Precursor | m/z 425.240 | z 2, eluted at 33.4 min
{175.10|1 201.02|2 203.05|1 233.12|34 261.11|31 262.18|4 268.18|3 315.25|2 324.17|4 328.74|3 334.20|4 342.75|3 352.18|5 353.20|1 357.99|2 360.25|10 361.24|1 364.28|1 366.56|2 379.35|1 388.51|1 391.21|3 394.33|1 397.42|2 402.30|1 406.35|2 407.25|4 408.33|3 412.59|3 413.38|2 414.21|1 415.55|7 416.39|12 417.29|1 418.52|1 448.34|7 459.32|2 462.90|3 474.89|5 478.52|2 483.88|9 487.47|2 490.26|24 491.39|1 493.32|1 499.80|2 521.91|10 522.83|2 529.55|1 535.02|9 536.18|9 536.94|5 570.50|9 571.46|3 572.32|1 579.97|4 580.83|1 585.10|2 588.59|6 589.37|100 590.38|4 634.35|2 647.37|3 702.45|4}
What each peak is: y(2)+ +DK (262.18) | y(3)+ +E (391.21) | y(4)+ +V (490.26) | y(5)+ +V (589.37) | y(6)+ +L (702.45) | b(2)+ +FL (261.11) | b(3)+ +V (360.25) | b(5)-H2O+ (570.50) | a(2)+ (233.12) | prec-H2O++ (416.39) | b(3)+ M+1 (361.24) | y(4)+ M+1 (491.39) | b(5)-H2O+ M+1 (571.46) | y(5)+ M+1 (590.38)
Top hit: FLVVEDK
Assignment confidence: 99%
Alternatives: none close
Modifications: none; Share of listed intensity explained: 61%; Cleavages seen: 5 of 6; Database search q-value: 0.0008; Measured neutral mass: 848.465 Da; Order taken from the database: D6-K7

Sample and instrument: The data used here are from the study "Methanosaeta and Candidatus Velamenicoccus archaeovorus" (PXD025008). Proteins were proteolysed with trypsin. Which instrument and fragmentation? LTQ Orbitrap Velos and CID. Expect fragment mass errors of up to 0.5 m/z.